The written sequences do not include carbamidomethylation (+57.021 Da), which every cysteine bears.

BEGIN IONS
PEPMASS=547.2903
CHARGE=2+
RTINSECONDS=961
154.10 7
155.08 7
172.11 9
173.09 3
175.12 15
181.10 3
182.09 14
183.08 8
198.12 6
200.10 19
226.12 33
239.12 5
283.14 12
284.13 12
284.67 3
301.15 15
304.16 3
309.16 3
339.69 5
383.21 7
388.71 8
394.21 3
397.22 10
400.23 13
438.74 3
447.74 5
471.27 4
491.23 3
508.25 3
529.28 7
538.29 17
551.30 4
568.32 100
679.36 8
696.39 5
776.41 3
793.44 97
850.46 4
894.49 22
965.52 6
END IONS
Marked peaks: y1 +R at 175.12, y3 +PQ at 400.23, y4 +A at 471.27, y5 +P at 568.32, y5^2 at 284.67, y6 +Q at 696.39, y7 +P at 793.44, y7^2 at 397.22, y8 +T at 894.49, y8^2 at 447.74, y9 +A at 965.52, b2 +QA at 200.10, b3 +T at 301.15, y3-NH3 at 383.21, y5-NH3 at 551.30, y6-NH3 at 679.36, y7-NH3 at 776.41, y7-NH3^2 at 388.71, y8-H2O^2 at 438.74, b2-H2O at 182.09, b2-NH3 at 183.08, b3-H2O at 283.14, b3-NH3 at 284.13, b5-H2O at 508.25, a2 at 172.11, parent-H2O^2 at 538.29, int AT-H2O at 155.08, int AT at 173.09, int PQ-CO at 198.12, int PQ at 226.12, int PQPA at 394.21
Candidates, best first:
#1 QATPQPAPQR | very strong, 99%
Modifications: none
Theoretical neutral mass: 1092.5676 Da
Precursor mass error: -1.4 ppm
Share of listed intensity explained: 92%
Bonds covered: 8 of 9
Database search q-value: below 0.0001
Source protein: BAG domain-containing protein Samui isoform X1 (LOC113494748, A0A7E5VL35)
Protein's organism: Trichoplusia ni
Order not fixed by the main ion series: P8-Q9

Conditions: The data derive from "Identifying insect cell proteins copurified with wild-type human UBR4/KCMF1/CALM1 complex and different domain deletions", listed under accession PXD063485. The biological source of the sample is Trichoplusia ni. The sample: strain: High Five cells; material: purified recombinant human UBR4/KCMF1/CALM1 complex with copurified insect proteins; extract: HisTrap affinity and size-exclusion purification. Protein digestion was performed with trypsin. Fragmentation: HCD; instrument: Orbitrap Exploris 480.